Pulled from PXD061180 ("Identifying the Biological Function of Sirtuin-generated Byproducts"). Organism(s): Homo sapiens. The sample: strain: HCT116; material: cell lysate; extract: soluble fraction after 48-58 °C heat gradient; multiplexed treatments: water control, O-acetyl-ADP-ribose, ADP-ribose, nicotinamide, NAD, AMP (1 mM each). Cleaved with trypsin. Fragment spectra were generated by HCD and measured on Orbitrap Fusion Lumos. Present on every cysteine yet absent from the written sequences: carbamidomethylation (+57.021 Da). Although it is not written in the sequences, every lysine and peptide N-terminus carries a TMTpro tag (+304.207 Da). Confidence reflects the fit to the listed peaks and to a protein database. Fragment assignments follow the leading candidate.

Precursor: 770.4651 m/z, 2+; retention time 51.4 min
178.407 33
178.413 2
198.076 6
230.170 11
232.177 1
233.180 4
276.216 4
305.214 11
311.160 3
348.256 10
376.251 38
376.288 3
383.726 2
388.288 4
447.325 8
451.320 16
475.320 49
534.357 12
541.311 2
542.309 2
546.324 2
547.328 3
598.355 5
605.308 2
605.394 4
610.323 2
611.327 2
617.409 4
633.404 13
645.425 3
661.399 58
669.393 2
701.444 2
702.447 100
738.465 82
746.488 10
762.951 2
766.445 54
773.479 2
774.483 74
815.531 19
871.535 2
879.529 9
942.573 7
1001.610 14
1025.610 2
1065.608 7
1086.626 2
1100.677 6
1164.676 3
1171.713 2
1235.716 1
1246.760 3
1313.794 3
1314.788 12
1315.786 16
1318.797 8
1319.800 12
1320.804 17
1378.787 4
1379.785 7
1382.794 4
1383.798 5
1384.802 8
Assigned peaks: y1 at 451.320, y2 at 598.355, y3 at 669.393, y4 at 766.445, y4^2 at 383.726, y5 at 879.529, y6 at 1065.608, y7 at 1164.676, b1 at 376.251, b2 at 475.320, b3 at 661.399, b4 at 774.483, b5 at 871.535, b6 at 942.573, y2-64 at 534.357, y3-64 at 605.394, y4-64 at 702.447, y5-64 at 815.531, y6-64 at 1001.610, y7-64 at 1100.677, b7-64 at 1025.610, a1 at 348.256, a2 at 447.325, a3 at 633.404, a4 at 746.488, precursor-64^2 at 738.465, tag ion at 305.214
Ranked matches:
1. AVWLPAM(+15.99)K [0.99]
Modified residues: oxidation on M7; Matched intensity: 75%; Backbone bonds with an ion: 7 of 7; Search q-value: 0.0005; From protein: AP-1 complex subunit beta-1 (AP1B1, Q10567); Taxon: Homo sapiens; Neutral mass: 1538.916 Da; Residues whose order the peaks leave open: none